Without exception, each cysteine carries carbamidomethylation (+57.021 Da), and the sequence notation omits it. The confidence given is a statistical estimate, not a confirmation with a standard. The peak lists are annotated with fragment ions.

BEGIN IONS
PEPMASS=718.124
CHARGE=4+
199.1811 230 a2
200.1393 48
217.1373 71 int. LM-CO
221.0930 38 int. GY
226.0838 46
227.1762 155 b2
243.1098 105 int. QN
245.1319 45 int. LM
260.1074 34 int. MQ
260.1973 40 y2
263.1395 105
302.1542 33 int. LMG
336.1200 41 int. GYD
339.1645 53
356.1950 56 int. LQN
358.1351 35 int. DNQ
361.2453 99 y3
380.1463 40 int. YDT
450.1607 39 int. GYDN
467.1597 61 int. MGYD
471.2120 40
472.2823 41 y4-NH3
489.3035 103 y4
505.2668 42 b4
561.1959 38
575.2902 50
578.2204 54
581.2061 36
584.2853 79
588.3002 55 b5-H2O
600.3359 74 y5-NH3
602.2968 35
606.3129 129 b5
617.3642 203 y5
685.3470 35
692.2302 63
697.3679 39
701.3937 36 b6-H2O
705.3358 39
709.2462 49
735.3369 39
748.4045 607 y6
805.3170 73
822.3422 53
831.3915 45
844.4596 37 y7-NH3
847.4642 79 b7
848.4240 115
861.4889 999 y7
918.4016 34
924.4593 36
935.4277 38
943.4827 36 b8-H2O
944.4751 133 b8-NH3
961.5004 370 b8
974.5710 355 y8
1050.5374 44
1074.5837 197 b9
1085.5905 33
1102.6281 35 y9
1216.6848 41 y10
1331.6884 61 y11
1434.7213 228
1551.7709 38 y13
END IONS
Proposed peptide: LLYDTLQNILMGYDNQIIMQQTLK, high, 99%
Mods: none
Calculated monoisotopic mass: 2868.4765 Da
Intensity explained: 76%
From protein: Biotin carboxylase (SMACR_09567, A0A8S8ZG96)
Location: 796-819
Observed mass: 2868.467 Da

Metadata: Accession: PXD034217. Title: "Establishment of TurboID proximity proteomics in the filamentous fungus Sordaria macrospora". This one is from Sordaria macrospora. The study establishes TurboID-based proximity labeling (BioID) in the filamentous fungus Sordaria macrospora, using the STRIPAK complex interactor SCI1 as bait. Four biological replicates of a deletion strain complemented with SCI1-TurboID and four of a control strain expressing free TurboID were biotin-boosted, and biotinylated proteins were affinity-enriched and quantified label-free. The digestion used trypsin. The data come from Q Exactive HF. The software merged each recognised isotope cluster into one peak at charge 1.